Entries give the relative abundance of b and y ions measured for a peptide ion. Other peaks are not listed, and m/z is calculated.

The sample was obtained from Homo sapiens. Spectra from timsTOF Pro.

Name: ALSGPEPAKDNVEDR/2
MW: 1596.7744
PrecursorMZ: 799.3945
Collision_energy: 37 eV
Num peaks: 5
632.300 35 y5
747.327 75 y6
851.462 58 b9
1043.512 100 y9
1326.628 34 y12

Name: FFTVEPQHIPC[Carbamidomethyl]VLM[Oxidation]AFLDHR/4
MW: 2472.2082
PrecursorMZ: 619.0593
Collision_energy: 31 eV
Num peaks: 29
295.144 17 b2
312.178 100 y2
396.192 33 b3
427.205 27 y3
493.740 35 b8(2+)
495.260 38 b4
509.761 24 y8(2+)
540.289 19 y4
559.295 34 y9(2+)
598.809 47 b10(2+)
624.303 14 b5
639.310 45 y10(2+)
678.824 17 b11(2+)
687.357 47 y5
687.836 53 y11(2+)
744.379 26 y12(2+)
758.394 35 y6
849.414 33 b7
893.936 24 b15(2+)
905.430 58 y7
925.464 23 y15(2+)
986.473 30 b8
989.985 27 y16(2+)
1018.514 26 y8
1039.519 10 y17(2+)
1090.043 27 y18(2+)
1163.577 26 y19(2+)
1277.613 12 y10
1374.666 12 y11

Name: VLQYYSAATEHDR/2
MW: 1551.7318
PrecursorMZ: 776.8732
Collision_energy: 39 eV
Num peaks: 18
213.160 41 b2
290.146 42 y2
341.218 61 b3
427.205 44 y3
504.282 36 b4
556.247 8 y4
657.295 58 y5
667.345 27 b5
728.332 78 y6
754.377 33 b6
799.369 26 y7
825.414 15 b7
886.401 100 y8
896.451 15 b8
1049.465 80 y9
1212.528 48 y10
1340.587 17 y11
1378.627 16 b12

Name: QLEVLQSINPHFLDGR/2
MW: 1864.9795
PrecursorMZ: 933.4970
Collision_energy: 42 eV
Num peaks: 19
232.140 73 y2
242.150 100 b2
347.167 42 y3
371.193 41 b3
460.251 70 y4
470.261 38 b4
583.345 29 b5
607.320 57 y5
711.404 53 b6
744.379 25 y6
798.436 45 b7
841.432 64 y7
911.520 10 b8
955.474 42 y8
1025.563 39 b9
1068.558 46 y9
1155.591 10 y10
1283.649 60 y11
1396.733 53 y12

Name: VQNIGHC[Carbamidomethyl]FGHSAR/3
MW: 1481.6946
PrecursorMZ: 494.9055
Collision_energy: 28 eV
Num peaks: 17
228.134 18 b2
333.188 26 y3
342.177 85 b3
405.190 10 b7(2+)
470.247 46 y4
486.217 47 y8(2+)
514.728 77 y9(2+)
527.268 37 y5
571.270 48 y10(2+)
619.280 62 b11(2+)
628.291 56 y11(2+)
649.342 55 b6
674.337 97 y6
692.320 62 y12(2+)
834.368 100 y7
1028.448 21 y9
1141.532 9 y10

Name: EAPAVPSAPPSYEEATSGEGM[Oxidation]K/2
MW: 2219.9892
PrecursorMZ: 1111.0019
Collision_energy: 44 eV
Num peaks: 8
298.140 55 b3
351.170 79 y3
369.177 41 b4
468.245 100 b5
537.234 62 y5
723.367 31 b8
820.420 11 b9
1498.637 34 y14